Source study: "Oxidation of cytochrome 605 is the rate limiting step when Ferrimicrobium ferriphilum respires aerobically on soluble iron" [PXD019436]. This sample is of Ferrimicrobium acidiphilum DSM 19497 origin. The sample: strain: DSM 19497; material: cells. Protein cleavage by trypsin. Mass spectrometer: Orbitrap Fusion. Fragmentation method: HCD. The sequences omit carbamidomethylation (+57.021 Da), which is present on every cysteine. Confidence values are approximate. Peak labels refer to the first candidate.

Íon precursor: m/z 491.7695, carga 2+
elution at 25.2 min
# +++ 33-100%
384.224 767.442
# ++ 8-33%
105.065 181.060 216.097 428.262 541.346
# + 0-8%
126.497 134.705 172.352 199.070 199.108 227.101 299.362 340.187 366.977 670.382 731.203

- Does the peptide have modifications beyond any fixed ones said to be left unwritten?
  Modifications to report: none.

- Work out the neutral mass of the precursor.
  It is 981.524 Da, since (m/z − 1.00728) × 2 gives that value.

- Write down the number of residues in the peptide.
  Peptide length = 9 residues.

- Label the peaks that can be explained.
  199.070: b2-NH3 | 199.108: int. PE-CO | 216.097: b2 | 227.101: int. PE | 340.187: int. PEI | 384.224: y7^2+ | 428.262: y4 | 541.346: y5 | 670.382: y6 | 767.442: y7

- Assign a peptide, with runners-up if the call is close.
  SQPEIPGVR
How sure: confident, 99%
Not ruled out: none

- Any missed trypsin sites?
  No missed sites.

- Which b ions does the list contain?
  b2.

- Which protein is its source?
  Vegetative protein 296 (sufC2, A0A0D8FY49), residues 88 to 96.